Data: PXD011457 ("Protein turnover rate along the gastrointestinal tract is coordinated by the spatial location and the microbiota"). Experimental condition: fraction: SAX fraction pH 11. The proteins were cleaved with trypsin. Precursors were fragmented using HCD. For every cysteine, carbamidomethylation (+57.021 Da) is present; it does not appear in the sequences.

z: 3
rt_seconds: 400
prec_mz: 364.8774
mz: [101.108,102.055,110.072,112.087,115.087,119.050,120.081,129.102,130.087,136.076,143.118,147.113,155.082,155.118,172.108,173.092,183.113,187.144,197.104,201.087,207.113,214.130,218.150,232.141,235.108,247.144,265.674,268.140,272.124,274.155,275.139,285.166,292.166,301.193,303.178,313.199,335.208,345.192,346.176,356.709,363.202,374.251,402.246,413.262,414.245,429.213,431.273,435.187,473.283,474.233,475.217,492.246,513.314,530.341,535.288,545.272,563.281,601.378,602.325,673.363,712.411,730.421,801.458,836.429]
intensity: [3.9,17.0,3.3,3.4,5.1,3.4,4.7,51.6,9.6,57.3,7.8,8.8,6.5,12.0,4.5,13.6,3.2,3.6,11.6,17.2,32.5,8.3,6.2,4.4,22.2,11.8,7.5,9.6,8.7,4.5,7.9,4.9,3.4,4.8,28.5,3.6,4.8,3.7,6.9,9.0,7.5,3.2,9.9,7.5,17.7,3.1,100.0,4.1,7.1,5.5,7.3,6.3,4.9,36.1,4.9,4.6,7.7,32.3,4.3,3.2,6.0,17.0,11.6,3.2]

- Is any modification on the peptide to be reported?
  The answer is no.

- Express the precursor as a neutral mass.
  Computed: 1091.610 Da. Method: (m/z − 1.00728) × 3.

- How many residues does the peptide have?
  It has 10 residues.

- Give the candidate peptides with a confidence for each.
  {"KYAEAVGRAK": "99%"}

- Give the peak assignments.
  147.113,y1+ +K
218.150,y2+ +A
374.251,y3+ +R
431.273,y4+ +G
530.341,y5+ +V
265.674,y5++
601.378,y6+ +A
301.193,y6++
730.421,y7+ +E
801.458,y8+ +A
292.166,b2+ +KY
363.202,b3+ +A
492.246,b4+ +E
563.281,b5+ +A
129.102,y1-H2O+
130.087,y1-NH3+
413.262,y4-H2O+
414.245,y4-NH3+
513.314,y5-NH3+
712.411,y7-H2O+
356.709,y7-H2O++
274.155,b2-H2O+
275.139,b2-NH3+
345.192,b3-H2O+
346.176,b3-NH3+
474.233,b4-H2O+
475.217,b4-NH3+
545.272,b5-H2O+
101.108,a1+
335.208,a3+
535.288,a5+
173.092,AE-CO internal
201.087,AE internal
207.113,YA-CO internal
214.130,GR internal
235.108,YA internal
272.124,AEA internal
285.166,GRA internal
313.199,VGR internal
435.187,YAEA internal
102.055,imm(E)
112.087,imm(R-NH3)
136.076,imm(Y)

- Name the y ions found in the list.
  y1, y2, y3, y4, y5, y6, y7 and y8.

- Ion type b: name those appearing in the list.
  b2, b3, b4 and b5.